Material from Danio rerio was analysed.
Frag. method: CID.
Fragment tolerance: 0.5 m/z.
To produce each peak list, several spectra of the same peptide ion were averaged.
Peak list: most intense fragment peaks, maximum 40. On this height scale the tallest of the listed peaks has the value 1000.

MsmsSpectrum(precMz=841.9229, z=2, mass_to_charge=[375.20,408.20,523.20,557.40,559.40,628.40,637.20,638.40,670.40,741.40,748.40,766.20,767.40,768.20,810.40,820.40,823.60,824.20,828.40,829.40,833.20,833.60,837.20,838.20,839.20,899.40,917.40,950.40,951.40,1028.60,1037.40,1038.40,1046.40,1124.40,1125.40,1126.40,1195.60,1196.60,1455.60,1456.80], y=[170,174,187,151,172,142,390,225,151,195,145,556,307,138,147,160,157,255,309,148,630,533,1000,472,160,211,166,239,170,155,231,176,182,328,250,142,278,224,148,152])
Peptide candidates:
  VQFIASSIAENDNFK, 0.99
Molecular formula: C75H115N19O25; Monoisotopic mass: 1681.8312 Da; Matched intensity: 70%; Backbone bonds with an ion: 11 of 14
Peak identities:
  837.20 y7
  833.20 precursor-H2O++
  766.20 y6
  838.20 y7 isotope
  637.20 y5
  1124.40 y10
  828.40 b8-H2O
  1195.60 y11
  1125.40 y10 isotope
  950.40 y8
  1037.40 y9
  1196.60 y11 isotope
  899.40 b9-H2O
  523.20 y4
  1046.40 b10
  1038.40 y9 isotope
  408.20 y3
  559.40 b5
  375.20 b3
  951.40 y8 isotope
  917.40 b9
  1028.60 b10-H2O
  1455.60 y13
  748.40 y6-H2O
  628.40 b6-H2O